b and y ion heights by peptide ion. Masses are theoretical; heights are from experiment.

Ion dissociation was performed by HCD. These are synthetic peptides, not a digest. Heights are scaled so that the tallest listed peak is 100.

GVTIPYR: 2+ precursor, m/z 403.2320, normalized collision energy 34
[
157.097 -> 19 = b2
175.119 -> 48 = y1
258.145 -> 13 = b3
338.182 -> 6 = y2
435.235 -> 100 = y3
548.319 -> 17 = y4
631.345 -> 2 = b6
649.367 -> 58 = y5
]

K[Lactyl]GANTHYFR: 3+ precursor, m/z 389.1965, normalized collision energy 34
[
175.119 -> 43 = y1
258.145 -> 8 = b2
311.658 -> 32 = y4^2
322.187 -> 32 = y2
329.182 -> 14 = b3
341.169 -> 1 = b6^2
362.182 -> 12 = y5^2
419.204 -> 9 = y6^2
443.225 -> 4 = b4
454.722 -> 7 = y7^2
483.233 -> 19 = y8^2
485.251 -> 100 = y3
496.235 -> 2 = b8^2
544.273 -> 1 = b5
622.310 -> 55 = y4
681.331 -> 1 = b6
723.357 -> 27 = y5
837.400 -> 20 = y6
]

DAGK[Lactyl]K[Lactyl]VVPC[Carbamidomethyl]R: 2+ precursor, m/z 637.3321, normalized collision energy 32
[
175.119 -> 100 = y1
187.071 -> 47 = b2
244.093 -> 14 = b3
444.209 -> 40 = b4
531.271 -> 7 = y4
544.300 -> 9 = y8^2
630.339 -> 18 = y5
644.325 -> 32 = b5
743.393 -> 43 = b6
842.462 -> 7 = b7
1087.593 -> 10 = y8
]

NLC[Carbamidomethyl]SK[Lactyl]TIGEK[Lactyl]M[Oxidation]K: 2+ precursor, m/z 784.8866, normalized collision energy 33
[
147.113 -> 47 = y1
228.134 -> 50 = b2
294.148 -> 37 = y2
494.264 -> 28 = y3
623.307 -> 13 = y4
680.328 -> 100 = y5
793.412 -> 43 = y6
894.460 -> 62 = y7
1094.576 -> 21 = y8
1181.608 -> 49 = y9
]

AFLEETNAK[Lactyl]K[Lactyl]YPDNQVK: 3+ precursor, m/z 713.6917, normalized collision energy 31
[
147.113 -> 33 = y1
219.113 -> 47 = b2
246.181 -> 6 = y2
332.197 -> 11 = b3
350.685 -> 30 = y6^2
432.217 -> 6 = y7^2
461.239 -> 3 = b4
488.283 -> 24 = y4
538.767 -> 1 = b9^2
603.310 -> 11 = y5
632.333 -> 4 = y9^2
638.825 -> 1 = b10^2
700.362 -> 100 = y6
805.373 -> 1 = b7
839.918 -> 1 = y13^2
863.426 -> 54 = y7
876.410 -> 15 = b8
883.418 -> 2 = b14^2
1034.515 -> 1 = y16^2
1063.542 -> 29 = y8
1076.526 -> 9 = b9
1263.658 -> 7 = y9
1276.642 -> 1 = b10
1549.786 -> 1 = y12
]

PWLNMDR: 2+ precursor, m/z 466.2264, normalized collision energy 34
[
175.119 -> 84 = y1
284.139 -> 32 = b2
290.146 -> 4 = y2
421.186 -> 8 = y3
535.229 -> 32 = y4
648.313 -> 100 = y5
834.393 -> 85 = y6
]

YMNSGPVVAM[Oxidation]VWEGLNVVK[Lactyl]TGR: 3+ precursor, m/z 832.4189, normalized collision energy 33
[
175.119 -> 53 = y1
232.140 -> 13 = y2
295.111 -> 8 = b2
316.690 -> 5 = y5^2
333.188 -> 28 = y3
409.154 -> 5 = b3
533.304 -> 47 = y4
632.373 -> 89 = y5
731.441 -> 28 = y6
749.329 -> 9 = b7
845.484 -> 72 = y7
919.434 -> 8 = b9
958.568 -> 12 = y8
1015.589 -> 100 = y9
1066.470 -> 8 = b10
1144.632 -> 65 = y10
1165.538 -> 17 = b11
1330.711 -> 45 = y11
1429.780 -> 16 = y12
]

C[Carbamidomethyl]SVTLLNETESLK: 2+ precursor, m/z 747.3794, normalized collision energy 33
[
147.113 -> 20 = y1
248.070 -> 53 = b2
260.197 -> 7 = y2
347.138 -> 34 = b3
347.229 -> 21 = y3
448.186 -> 16 = b4
476.271 -> 13 = y4
561.270 -> 6 = b5
577.319 -> 25 = y5
706.362 -> 18 = y6
820.405 -> 68 = y7
917.440 -> 3 = b8
933.489 -> 94 = y8
1046.573 -> 56 = y9
1147.620 -> 100 = y10
1246.689 -> 36 = y11
1333.721 -> 8 = y12
]

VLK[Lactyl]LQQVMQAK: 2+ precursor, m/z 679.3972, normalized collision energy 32
[
147.113 -> 100 = y1
213.160 -> 29 = b2
218.150 -> 37 = y2
346.208 -> 17 = y3
413.276 -> 55 = b3
441.276 -> 5 = b7^2
477.249 -> 28 = y4
526.360 -> 2 = b4
573.321 -> 17 = y9^2
576.317 -> 35 = y5
629.863 -> 4 = y10^2
704.376 -> 32 = y6
832.435 -> 61 = y7
945.519 -> 51 = y8
1145.635 -> 23 = y9
]

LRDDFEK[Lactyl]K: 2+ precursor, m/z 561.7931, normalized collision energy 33
[
147.113 -> 38 = y1
270.192 -> 5 = b2
347.229 -> 62 = y2
385.219 -> 6 = b3
427.201 -> 1 = y6^2
476.271 -> 3 = y3
488.740 -> 2 = b7^2
500.246 -> 39 = b4
505.251 -> 2 = y7^2
623.340 -> 11 = y4
647.315 -> 17 = b5
738.367 -> 4 = y5
776.357 -> 100 = b6
853.394 -> 11 = y6
976.473 -> 38 = b7
1009.495 -> 1 = y7
]

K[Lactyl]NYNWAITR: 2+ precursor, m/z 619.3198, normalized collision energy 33
[
175.119 -> 19 = y1
276.167 -> 26 = y2
315.166 -> 49 = b2
389.251 -> 20 = y3
425.198 -> 1 = b6^2
460.288 -> 39 = y4
478.230 -> 17 = b3
592.273 -> 4 = b4
646.367 -> 41 = y5
760.410 -> 59 = y6
778.352 -> 3 = b5
849.389 -> 1 = b6
923.473 -> 100 = y7
962.473 -> 2 = b7
1037.516 -> 65 = y8
]

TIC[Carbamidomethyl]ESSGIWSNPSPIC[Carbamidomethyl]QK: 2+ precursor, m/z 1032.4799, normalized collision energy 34
[
147.113 -> 17 = y1
215.139 -> 27 = b2
375.170 -> 14 = b3
435.202 -> 56 = y3
645.339 -> 100 = y5
829.424 -> 99 = y7
943.467 -> 23 = y8
1030.499 -> 27 = y9
1216.578 -> 45 = y10
]